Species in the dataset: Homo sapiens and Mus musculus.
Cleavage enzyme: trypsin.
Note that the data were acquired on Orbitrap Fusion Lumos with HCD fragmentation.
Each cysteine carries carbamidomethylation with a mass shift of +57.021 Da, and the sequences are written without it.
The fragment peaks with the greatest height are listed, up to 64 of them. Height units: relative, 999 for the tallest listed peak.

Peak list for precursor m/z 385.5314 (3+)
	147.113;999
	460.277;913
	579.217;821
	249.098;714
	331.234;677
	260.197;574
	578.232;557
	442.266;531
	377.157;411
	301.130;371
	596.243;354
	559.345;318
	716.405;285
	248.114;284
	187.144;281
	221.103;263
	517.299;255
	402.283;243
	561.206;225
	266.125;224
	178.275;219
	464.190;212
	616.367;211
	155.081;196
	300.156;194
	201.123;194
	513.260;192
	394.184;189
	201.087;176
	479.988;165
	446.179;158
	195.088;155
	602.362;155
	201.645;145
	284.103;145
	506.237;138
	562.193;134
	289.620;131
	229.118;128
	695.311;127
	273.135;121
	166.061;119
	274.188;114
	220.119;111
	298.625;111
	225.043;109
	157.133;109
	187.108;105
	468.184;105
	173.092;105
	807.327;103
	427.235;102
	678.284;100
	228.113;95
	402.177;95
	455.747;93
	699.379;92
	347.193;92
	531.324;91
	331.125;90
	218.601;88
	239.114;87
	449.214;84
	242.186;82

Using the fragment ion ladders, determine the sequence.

Precursor m/z 385.5314 at 3+ works out to 1153.572 Da neutral mass.

y ladder from the C-terminus, baseline water + proton = 19.018:
y1 147.113: +128.095 = K
y2 260.197: +113.084 = L/I
y3 331.234: +71.037 = A
y4 460.277: +129.043 = E
y5 559.345: +99.068 = V
Last y ion to whole peptide (MH+): 595.23 = an open gap

Beginning at a proton (1.007), read the b ions from the N-terminus:
b2 266.125: +265.118 = possibly H + Q (order not shown)
b3 394.184: +128.059 = Q
b5 596.243: +202.059 = possibly A + M, or D + S (order not shown)
b6 695.311: +99.068 = V

Together the steps give [265.118]Q[202.059]VEALK, with each open stretch written as its mass. Any L could be I.

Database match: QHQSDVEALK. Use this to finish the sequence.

265.118 = QH (calculated 265.117)
202.059 = SD (calculated 202.059)
Peptide mass: 1153.573 Da (calculated).

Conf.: firm, 99%
Annotation:
147.113: y1
260.197: y2
331.234: y3
460.277: y4
559.345: y5
266.125: b2
394.184: b3
596.243: b5
298.625: b5 2+
695.311: b6
242.186: y2-H2O
442.266: y4-H2O
248.114: b2-H2O
249.098: b2-NH3
377.157: b3-NH3
464.190: b4-NH3
578.232: b5-H2O
579.217: b5-NH3
289.620: b5-H2O 2+
678.284: b6-NH3
807.327: b7-NH3
173.092: int. EA-CO
201.087: int. EA
201.123: int. VE-CO
229.118: int. VE
300.156: int. VEA
331.125: int. QSD
468.184: int. HQSD